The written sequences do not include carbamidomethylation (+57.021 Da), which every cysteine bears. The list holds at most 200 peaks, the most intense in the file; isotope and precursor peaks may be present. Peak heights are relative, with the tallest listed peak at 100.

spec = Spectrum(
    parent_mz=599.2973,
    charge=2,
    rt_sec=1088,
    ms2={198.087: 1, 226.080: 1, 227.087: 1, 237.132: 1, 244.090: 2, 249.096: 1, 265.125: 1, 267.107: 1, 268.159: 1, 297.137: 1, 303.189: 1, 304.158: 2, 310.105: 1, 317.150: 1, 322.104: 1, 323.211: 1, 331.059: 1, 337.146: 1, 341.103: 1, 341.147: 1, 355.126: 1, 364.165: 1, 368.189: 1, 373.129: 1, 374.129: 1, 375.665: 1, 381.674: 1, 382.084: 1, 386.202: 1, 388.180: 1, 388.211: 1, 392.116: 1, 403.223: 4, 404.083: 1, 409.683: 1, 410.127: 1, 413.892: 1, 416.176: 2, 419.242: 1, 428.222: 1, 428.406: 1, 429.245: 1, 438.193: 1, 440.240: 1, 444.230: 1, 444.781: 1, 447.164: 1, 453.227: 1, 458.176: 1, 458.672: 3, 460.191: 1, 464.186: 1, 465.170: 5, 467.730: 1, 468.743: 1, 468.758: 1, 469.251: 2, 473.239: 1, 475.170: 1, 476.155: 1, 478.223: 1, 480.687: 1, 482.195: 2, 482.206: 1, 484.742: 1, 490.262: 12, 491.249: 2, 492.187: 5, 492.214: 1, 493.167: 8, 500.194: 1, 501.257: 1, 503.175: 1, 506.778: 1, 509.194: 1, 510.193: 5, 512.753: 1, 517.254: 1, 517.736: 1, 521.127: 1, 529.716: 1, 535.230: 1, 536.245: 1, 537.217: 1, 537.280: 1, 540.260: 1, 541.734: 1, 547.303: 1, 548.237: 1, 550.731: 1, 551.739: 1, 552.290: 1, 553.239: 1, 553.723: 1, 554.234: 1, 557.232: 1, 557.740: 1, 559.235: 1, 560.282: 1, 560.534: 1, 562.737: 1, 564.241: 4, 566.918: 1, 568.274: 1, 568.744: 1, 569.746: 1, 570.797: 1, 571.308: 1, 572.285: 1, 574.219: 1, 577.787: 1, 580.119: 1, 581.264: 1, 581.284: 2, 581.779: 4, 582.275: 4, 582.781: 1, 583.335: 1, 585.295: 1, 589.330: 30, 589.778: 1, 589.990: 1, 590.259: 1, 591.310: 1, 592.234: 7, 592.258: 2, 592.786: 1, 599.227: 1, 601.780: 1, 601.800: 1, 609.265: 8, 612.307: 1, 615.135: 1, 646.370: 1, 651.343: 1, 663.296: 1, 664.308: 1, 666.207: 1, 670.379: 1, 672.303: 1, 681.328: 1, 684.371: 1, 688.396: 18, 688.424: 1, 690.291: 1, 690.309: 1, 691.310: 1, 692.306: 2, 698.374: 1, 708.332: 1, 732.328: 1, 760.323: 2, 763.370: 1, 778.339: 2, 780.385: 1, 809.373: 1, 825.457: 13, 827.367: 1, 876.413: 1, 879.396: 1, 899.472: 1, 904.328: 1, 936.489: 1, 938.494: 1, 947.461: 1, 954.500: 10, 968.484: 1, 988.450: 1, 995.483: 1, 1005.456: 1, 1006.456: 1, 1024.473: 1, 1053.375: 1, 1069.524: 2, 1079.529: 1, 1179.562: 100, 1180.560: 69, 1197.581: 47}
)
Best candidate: QDEHVVSVER
Conf.: confident, 99%
Runners-up: none
PTMs: none
Molecular formula: C49H80N16O19
Precursor mass error: +1.2 ppm
Bond coverage: 8 of 9
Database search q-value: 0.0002
Observed mass: 1196.580 Da
Peptide ends: one end was not made by the enzyme
Peak assignments: {"226.080": "b2-H2O", "237.132": "int(HV)", "244.090": "b2", "249.096": "int(EH-H2O)", "267.107": "int(EH)", "304.158": "y2", "355.126": "b3-H2O", "373.129": "b3", "386.202": "y3-NH3", "403.223": "y3", "468.743": "y8-H2O++", "473.239": "y4-NH3", "490.262": "y4", "492.187": "b4-H2O", "493.167": "b4-NH3", "510.193": "b4", "581.264": "a5", "589.330": "y5", "592.234": "b5-NH3", "609.265": "b5", "670.379": "y6-H2O", "688.396": "y6", "690.309": "b6-H2O", "691.310": "b6-NH3", "708.332": "b6", "778.339": "b7-NH3", "825.457": "y7", "876.413": "b8-H2O", "936.489": "y8-H2O", "954.500": "y8", "1005.456": "b9-H2O", "1006.456": "b9-H2O isotope", "1069.524": "y9", "1197.581": "p"}

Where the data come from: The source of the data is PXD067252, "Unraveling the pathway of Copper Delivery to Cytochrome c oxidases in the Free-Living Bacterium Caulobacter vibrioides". Sample from Caulobacter vibrioides NA1000. Cleaved with trypsin. Analysis was carried out on timsTOF Pro.